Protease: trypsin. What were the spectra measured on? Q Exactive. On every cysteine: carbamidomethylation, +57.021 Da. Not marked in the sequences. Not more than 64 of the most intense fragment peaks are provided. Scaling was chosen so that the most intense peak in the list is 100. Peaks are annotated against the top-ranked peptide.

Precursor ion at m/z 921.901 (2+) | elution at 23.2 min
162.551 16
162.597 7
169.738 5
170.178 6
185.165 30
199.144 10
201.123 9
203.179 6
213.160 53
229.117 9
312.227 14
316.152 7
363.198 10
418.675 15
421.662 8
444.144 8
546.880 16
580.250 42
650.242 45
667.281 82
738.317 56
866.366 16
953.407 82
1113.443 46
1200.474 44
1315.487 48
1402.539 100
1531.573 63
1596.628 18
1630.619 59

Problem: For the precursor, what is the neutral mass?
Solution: The neutral mass is 1841.787 Da, from (m/z − 1.00728) × 2.

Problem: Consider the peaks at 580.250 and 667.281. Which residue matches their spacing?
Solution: Observed 87.031, residue mass 87.032, matched to serine (S).

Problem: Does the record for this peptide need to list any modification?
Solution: No, there is none to report.

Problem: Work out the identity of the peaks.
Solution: {"y3+ +TSR": 363.198, "y5+ +GC": 580.250, "y6+ +S": 667.281, "y7+ +A": 738.317, "y8+ +Q": 866.366, "y9+ +S": 953.407, "y10+ +C": 1113.443, "y11+ +S": 1200.474, "y12+ +D": 1315.487, "y13+ +S": 1402.539, "y14+ +E": 1531.573, "y15+ +V": 1630.619, "b2+ +IV": 213.160, "b3+ +V": 312.227, "a2+": 185.165, "internal-VV": 199.144, "internal-VE-CO": 201.123, "internal-VE": 229.117, "internal-VES": 316.152}

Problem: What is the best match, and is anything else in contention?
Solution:
1) IVVESDSCSQASGCTSR [firm]

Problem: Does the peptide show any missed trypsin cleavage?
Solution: No missed cleavages.

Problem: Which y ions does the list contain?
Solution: y3, y5, y6, y7, y8, y9, y10, y11, y12, y13, y14 and y15.

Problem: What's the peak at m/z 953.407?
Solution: m/z: 953.407 | Ion: y9+ | Description: the last 9 residues (SQASGCTSR), charge 1+

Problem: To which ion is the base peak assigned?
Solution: m/z 1402.539, ion y13+, the last 13 residues (SDSCSQASGCTSR), charge 1+.